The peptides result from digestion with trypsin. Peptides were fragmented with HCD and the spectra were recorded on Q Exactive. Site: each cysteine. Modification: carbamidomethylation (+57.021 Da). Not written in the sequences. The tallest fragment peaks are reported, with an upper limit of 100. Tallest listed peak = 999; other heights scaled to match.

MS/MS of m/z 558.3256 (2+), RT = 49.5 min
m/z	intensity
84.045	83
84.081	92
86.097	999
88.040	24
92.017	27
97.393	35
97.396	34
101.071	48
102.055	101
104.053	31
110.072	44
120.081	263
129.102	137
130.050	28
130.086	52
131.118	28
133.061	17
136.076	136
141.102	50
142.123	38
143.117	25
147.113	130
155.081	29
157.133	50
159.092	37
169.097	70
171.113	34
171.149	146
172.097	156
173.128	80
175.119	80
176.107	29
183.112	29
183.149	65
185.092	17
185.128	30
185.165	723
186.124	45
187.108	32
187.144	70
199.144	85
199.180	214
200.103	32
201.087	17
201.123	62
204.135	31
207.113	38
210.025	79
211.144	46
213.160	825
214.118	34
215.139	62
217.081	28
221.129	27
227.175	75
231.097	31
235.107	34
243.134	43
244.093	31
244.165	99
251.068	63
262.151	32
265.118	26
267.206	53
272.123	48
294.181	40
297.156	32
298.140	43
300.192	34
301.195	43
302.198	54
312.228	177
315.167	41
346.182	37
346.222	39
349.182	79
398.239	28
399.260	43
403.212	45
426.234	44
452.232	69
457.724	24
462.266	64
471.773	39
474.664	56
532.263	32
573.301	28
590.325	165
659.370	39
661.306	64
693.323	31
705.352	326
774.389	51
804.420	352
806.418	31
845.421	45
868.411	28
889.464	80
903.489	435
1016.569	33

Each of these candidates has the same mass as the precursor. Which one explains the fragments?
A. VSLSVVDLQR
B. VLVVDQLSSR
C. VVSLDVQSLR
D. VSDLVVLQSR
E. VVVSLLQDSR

Option B, VLVVDQLSSR. The number of matched b and y ions is 4 for A, 11 for B, 4 for C, 4 for D and 4 for E.

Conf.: 0.99
Identified fragments:
- y1, 175.119
- y2, 262.151
- y3, 349.182
- y4, 462.266
- y5, 590.325
- y6, 705.352
- y7, 804.420
- y8, 903.489
- y9, 1016.569
- b2, 213.160
- b3, 312.228
- y5-NH3, 573.301
- a2, 185.165
- internal VV-CO, 171.149
- internal LS-CO, 173.128
- internal LS-H2O, 183.112
- internal VV, 199.144
- internal LS, 201.123
- internal DQ, 244.093
- imm. Q-NH3, 84.045
- imm. L/I, 86.097
- imm. D, 88.040
- imm. Q, 101.071